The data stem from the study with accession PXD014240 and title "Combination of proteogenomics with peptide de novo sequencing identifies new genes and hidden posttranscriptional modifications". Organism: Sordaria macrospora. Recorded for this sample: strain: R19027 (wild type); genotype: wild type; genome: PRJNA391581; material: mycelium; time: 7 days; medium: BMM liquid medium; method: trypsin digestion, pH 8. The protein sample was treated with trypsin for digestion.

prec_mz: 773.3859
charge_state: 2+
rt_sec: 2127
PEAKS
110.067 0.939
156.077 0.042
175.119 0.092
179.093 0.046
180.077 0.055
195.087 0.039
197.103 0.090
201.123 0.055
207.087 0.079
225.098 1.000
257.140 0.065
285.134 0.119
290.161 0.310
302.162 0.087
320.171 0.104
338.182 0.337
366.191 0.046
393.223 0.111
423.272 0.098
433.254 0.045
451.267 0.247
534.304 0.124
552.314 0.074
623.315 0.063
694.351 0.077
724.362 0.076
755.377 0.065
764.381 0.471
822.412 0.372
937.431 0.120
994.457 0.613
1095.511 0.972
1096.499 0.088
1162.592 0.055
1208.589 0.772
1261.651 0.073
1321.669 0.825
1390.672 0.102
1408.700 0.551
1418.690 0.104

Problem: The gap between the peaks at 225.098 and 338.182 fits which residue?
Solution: A difference of 113.084 is observed; it matches leucine or isoleucine (L/I), residue mass 113.084.

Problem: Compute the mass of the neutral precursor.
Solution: 1544.757 Da, obtained as 2 × (m/z − 1.00728).

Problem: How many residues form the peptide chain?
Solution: Peptide length = 14 residues.

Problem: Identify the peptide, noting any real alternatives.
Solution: HSLLTGDQATEFAR, 99%

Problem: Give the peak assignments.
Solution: 225.098 is b2 | 1095.511 is y10 | 1321.669 is y12 | 1208.589 is y11 | 994.457 is y9 | 1408.700 is y13 | 764.381 is parent-H2O++ | 822.412 is y7 | 338.182 is b3 | 451.267 is b4 | 534.304 is b5-H2O | 937.431 is y8 | 393.223 is y3 | 320.171 is b3-H2O | 423.272 is a4 | 175.119 is y1 | 197.103 is a2 | 207.087 is b2-H2O | 694.351 is y6 | 724.362 is b7 | 552.314 is b5 | 623.315 is y5 | 201.123 is int. SL | 433.254 is b4-H2O

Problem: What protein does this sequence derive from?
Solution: Uncharacterized protein (SMACR_06038, A0A8S8ZFW5), residues 231 to 244.

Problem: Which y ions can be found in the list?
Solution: y1, y3, y5, y6, y7, y8, y9, y10, y11, y12 and y13.

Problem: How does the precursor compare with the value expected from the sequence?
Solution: The calculated m/z is 773.3864, so the error is -0.7 ppm.

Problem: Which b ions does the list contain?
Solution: b2, b3, b4, b5 and b7.